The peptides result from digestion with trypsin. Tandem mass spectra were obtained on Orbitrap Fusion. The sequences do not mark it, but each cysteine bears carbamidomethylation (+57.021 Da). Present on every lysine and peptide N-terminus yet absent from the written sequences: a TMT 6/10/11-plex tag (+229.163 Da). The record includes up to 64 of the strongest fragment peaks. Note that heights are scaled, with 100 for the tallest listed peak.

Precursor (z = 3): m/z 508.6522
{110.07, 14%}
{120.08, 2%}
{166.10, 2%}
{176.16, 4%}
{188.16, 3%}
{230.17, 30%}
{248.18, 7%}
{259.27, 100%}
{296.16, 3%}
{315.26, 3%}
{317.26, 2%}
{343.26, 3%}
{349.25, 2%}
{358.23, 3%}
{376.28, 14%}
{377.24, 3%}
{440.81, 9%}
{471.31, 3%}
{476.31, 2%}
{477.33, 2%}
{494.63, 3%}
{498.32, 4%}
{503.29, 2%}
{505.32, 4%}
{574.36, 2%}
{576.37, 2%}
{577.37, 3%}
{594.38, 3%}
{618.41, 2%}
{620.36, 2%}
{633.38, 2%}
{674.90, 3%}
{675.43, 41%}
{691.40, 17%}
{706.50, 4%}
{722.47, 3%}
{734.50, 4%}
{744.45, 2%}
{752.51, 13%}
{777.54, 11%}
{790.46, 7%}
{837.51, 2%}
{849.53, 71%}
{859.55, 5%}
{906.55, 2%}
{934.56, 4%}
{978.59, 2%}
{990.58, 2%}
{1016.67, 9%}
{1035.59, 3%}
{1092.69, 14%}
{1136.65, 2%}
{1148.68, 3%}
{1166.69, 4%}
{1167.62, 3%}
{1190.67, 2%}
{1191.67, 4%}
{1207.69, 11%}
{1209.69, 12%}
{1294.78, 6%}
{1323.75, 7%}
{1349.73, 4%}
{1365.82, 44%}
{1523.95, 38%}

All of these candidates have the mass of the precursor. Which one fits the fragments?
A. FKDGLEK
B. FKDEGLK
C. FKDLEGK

A.

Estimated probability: 99%
Fragment annotation: imm(F) (120.08), tag ion (230.17), a1 (349.25), y1 (376.28), b1 (377.24), y2 (505.32), y6(2+) (574.36), y3 (618.41), y4 (675.43), a2 (706.50), b2 (734.50), y5 (790.46), b3 (849.53), b4 (906.55), b6 (1148.68), precursor (1523.95)